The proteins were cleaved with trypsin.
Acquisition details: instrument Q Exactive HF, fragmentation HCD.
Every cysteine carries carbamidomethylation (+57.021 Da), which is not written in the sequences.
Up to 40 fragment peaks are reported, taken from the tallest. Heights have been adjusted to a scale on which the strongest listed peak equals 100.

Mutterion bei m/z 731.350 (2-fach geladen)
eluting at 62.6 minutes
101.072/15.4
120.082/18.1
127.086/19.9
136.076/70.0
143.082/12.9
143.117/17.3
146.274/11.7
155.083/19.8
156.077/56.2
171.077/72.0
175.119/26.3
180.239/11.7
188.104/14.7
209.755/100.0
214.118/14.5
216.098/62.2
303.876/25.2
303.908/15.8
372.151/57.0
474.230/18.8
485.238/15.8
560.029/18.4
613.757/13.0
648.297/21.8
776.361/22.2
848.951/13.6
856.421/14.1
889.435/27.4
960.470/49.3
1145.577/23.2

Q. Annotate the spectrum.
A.
156.077	y1
372.151	y3
485.238	y4
648.297	y5
776.361	y6
889.435	y7
960.470	y8
1145.577	y10
216.098	b2
188.104	a2
101.072	imm Q
136.076	imm Y

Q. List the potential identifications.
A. TNTGQALQYLSEH
P(correct): 0.99

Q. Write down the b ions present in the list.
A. b2.

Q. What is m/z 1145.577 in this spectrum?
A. The ion y10 accounts for m/z 1145.577: the last 10 residues (GQALQYLSEH), charge 1+.

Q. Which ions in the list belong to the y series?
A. y1, y3, y4, y5, y6, y7, y8 and y10.

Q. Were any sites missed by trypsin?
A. Missed sites: 0.